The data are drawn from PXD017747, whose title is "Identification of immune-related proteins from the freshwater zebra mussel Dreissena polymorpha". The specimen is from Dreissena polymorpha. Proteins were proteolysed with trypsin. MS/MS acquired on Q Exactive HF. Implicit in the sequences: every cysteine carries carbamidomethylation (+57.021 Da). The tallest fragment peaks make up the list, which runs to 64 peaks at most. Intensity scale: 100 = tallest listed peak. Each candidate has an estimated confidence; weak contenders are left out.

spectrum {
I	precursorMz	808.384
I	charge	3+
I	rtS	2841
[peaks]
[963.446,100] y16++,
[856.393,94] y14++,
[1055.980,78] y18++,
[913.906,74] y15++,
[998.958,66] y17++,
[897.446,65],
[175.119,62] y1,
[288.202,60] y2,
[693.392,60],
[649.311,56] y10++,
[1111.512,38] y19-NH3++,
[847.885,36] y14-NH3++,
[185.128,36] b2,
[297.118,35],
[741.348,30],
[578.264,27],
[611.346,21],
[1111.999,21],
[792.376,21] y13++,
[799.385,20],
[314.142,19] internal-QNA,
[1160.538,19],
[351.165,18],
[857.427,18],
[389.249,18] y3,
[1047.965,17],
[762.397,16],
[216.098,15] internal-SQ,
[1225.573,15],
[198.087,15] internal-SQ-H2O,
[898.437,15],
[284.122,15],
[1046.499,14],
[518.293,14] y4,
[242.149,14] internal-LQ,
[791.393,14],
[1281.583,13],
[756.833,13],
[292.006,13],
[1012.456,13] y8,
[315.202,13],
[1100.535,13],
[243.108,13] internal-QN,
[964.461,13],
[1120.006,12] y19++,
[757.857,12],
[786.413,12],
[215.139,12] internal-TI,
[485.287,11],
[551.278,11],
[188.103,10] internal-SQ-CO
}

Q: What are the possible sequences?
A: ALQNAVDQASQREDSYEETIR, 99%